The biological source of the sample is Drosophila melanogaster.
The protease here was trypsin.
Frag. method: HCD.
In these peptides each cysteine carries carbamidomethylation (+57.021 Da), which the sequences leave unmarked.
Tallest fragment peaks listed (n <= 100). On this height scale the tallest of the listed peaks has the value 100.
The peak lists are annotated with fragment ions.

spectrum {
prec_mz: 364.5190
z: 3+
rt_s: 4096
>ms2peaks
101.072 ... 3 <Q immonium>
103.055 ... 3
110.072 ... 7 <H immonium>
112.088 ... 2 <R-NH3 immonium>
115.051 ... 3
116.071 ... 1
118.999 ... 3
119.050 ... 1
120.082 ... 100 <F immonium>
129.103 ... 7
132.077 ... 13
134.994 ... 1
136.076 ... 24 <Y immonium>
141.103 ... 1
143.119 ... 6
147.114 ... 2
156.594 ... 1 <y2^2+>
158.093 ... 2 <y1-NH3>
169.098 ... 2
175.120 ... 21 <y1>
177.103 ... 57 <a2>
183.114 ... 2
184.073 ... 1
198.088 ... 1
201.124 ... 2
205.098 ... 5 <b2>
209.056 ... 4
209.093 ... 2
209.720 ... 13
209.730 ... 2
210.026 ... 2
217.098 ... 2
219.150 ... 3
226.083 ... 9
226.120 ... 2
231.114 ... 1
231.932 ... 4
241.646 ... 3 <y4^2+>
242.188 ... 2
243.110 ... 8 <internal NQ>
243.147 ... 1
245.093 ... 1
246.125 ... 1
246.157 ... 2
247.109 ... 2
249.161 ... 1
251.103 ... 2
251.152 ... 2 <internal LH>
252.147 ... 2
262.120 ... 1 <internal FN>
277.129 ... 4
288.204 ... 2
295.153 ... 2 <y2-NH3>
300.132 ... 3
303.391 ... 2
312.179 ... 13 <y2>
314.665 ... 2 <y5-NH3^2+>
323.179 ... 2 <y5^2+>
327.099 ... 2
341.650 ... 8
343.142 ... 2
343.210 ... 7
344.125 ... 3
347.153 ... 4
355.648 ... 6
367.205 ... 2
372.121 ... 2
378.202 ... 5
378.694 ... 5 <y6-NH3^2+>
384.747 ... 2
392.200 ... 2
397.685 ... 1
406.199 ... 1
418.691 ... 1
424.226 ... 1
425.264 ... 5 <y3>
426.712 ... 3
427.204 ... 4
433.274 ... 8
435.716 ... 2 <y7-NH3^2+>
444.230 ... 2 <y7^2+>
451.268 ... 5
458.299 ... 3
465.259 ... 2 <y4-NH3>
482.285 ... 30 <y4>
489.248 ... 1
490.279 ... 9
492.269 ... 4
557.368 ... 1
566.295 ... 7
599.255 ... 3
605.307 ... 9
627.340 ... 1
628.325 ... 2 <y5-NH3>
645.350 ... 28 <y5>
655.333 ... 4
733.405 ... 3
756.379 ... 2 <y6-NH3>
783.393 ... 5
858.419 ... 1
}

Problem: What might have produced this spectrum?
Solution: GFNQYGLHR (prob. 0.99)

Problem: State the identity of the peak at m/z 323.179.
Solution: m/z 323.179 is due to y5^2+, that is, the last 5 residues (YGLHR), charge 2+.

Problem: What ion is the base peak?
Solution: m/z 120.082 corresponds to F immonium, i.e. the immonium ion of phenylalanine.